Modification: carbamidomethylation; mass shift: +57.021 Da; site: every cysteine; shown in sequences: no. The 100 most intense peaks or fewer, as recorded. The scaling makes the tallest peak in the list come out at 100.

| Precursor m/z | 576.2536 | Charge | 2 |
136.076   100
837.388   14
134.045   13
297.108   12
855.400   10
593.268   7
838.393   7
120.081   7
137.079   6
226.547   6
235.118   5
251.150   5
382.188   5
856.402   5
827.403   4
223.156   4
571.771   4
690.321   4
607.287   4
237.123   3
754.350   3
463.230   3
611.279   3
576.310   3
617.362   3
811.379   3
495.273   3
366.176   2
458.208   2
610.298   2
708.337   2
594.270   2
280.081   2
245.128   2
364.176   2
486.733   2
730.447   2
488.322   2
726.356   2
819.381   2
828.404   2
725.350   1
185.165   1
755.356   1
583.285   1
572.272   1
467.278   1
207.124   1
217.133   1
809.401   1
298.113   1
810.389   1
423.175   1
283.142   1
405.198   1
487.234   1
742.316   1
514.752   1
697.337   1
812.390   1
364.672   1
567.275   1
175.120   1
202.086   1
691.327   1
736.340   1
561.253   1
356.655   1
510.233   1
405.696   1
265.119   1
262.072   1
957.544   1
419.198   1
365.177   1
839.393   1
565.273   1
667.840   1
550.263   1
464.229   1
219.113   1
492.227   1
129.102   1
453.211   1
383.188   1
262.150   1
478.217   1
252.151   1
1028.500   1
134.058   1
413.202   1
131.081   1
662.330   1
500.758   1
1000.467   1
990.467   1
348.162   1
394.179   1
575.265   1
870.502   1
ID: FPHIDSGTYD
ID confidence: 99%
Modifications: none | Formula: C52H70N12O18 | Precursor error: -0.4 ppm | Share of listed intensity explained: 73% | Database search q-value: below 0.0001 | From protein: Fervidolysin (fls, Q93LQ6) | Protein's organism: Fervidobacterium pennivorans | Termini: one end was not made by the enzyme | Residues whose order the peaks leave open: F1-P2
Ions assigned: 134.045: y1, 297.108: y2, 245.128: b2, 382.188: b3, 495.273: b4, 610.298: b5, 697.337: b6, 754.350: b7, 855.400: b8, 364.176: b3-H2O, 736.340: b7-H2O, 837.388: b8-H2O, 419.198: b8-H2O²⁺, 217.133: a2, 467.278: a4, 726.356: a7, 827.403: a8, 207.124: internal PH-CO, 223.156: internal HI-CO, 235.118: internal PH, 237.123: internal TY-CO, 251.150: internal HI, 265.119: internal TY, 366.176: internal HID, 453.211: internal HIDS, 463.230: internal PHID, 550.263: internal PHIDS, 607.287: internal PHIDSG, 120.081: Imm-F, 136.076: Imm-Y, 137.079: Imm-Y iso1, 252.151: internal HI iso1, 298.113: y2 iso1, 365.177: b3-H2O iso1, 383.188: b3 iso1, 464.229: internal PHID iso1, 755.356: b7 iso1, 828.404: a8 iso1, 838.393: b8-H2O iso1, 839.393: b8-H2O iso2, 856.402: b8 iso1

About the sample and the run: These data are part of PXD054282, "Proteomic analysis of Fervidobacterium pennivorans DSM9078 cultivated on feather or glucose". Organism of origin: Fervidobacterium pennivorans DSM 9078. Recorded for this sample: strain: DSM 9078; genome: CP003260. The protease used was trypsin. The instrument used was Orbitrap Exploris 480.